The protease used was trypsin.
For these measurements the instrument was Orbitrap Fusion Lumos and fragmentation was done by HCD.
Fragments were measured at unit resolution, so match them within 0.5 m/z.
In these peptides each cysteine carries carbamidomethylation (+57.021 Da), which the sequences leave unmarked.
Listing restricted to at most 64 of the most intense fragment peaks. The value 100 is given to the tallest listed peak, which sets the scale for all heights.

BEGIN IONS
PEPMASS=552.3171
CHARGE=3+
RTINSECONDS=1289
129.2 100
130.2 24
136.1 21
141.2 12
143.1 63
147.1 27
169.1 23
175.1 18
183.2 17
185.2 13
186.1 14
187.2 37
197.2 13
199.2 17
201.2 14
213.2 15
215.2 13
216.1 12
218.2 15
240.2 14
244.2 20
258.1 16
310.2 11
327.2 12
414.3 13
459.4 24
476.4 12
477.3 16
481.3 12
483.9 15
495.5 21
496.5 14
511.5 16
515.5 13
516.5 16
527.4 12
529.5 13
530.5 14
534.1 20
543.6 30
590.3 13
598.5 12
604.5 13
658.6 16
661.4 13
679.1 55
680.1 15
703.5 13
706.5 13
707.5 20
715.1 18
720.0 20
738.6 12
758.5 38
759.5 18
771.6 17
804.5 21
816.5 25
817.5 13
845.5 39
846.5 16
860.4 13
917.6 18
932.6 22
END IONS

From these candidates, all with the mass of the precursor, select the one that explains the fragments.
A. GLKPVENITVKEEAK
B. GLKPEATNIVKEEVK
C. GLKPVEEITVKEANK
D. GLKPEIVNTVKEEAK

A - GLKPVENITVKEEAK.

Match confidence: very high, 99%
Interpreted peaks: 129.2: y1-H2O | 143.1: a2 | 147.1: y1 | 201.2: y2-NH3 | 218.2: y2 | 459.4: y8++ or y4-NH3 | 476.4: y4 | 516.5: y9++ | 604.5: y5 | 679.1: y12++ | 703.5: y6 | 738.6: b7 | 804.5: y7 | 917.6: y8